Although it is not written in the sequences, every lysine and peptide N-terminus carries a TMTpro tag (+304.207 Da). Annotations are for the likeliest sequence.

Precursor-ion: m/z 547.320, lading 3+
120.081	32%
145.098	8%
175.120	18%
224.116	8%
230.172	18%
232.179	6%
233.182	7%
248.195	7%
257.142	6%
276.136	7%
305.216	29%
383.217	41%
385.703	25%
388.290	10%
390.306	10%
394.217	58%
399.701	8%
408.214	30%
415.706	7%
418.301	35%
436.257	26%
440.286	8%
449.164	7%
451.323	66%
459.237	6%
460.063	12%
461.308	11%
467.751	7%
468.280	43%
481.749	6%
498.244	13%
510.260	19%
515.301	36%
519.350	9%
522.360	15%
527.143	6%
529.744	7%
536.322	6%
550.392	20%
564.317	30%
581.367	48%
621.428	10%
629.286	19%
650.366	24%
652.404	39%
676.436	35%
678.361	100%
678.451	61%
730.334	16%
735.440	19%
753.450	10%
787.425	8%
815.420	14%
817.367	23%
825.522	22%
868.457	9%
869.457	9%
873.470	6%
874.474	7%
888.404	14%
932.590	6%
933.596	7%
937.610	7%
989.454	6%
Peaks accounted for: b3 678.361, y1 451.323, y4 678.451, imm. F 120.081, b2 564.317, b4^2 408.214, tag ion 305.216, b1 436.257, a3 650.366, y5 825.522, y2 550.392, b6^2 510.260, b4 815.420, y3 621.428, a4 787.425, b4-NH3^2 399.701, internal FGA 276.136, b5^2 481.749, a2 536.322
Best match: MQNHFGAVK
Certainty: 90%
Close rivals: none in contention
Mods: only the fixed ones
Calculated mass: 1638.9161 Da
Backbone bonds with an ion: 8 of 8
From protein: Nuclear pore complex protein Nup54 (Nup54, Q8BTS4)
Organism: Mus musculus

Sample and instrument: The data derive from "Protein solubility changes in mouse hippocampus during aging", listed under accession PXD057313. Source organism: Mus musculus. Experimental condition: run type: fraction series; material: hippocampus; fraction: 12. Digestion protease: trypsin. Fragment spectra were generated by HCD and measured on Orbitrap Exploris 480.